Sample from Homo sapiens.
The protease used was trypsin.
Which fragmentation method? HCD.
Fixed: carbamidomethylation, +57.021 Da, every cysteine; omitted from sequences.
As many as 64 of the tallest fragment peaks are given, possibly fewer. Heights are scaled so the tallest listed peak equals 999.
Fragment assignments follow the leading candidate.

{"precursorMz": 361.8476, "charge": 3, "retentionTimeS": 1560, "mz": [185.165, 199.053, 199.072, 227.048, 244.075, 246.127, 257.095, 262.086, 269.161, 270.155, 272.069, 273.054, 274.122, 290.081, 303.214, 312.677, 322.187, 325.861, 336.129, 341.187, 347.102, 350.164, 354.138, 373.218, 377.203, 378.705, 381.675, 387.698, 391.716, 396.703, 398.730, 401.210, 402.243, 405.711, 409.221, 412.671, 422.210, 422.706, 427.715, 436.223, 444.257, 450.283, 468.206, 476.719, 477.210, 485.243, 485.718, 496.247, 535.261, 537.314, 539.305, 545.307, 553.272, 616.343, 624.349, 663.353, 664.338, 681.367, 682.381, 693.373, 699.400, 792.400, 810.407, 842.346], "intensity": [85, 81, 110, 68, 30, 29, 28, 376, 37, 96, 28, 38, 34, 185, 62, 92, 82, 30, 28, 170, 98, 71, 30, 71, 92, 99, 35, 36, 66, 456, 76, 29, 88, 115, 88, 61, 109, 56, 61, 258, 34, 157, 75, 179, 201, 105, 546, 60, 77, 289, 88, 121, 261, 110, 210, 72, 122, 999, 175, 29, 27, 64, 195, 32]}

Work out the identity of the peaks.
y2 +RK at 303.214, y3 +F at 450.283, y4 +S at 537.314, y4(2+) at 269.161, y5 +S at 624.349, y5(2+) at 312.677, y6 +G at 681.367, y6(2+) at 341.187, y7 +E at 810.407, y7(2+) at 405.711, b2 +LC at 274.122, y6-H2O at 663.353, y6-NH3 at 664.338, y7-H2O at 792.400, y7-H2O(2+) at 396.703, y8-H2O(2+) at 476.719, y8-NH3(2+) at 477.210, a2 at 246.127, int. CE-CO at 262.086, int. CE-H2O at 272.069, int. CE at 290.081, int. CEG at 347.102

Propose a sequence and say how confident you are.
1) LCEGSSFRK	99%

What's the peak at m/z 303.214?
The peak at m/z 303.214 is assigned to y2, which represents the last 2 residues (RK), charge 1+.

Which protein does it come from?
Engulfment and cell motility protein 2 (ELMO2, Q96JJ3), residues 549 to 557.

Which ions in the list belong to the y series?
y2, y3, y4, y5, y6 and y7.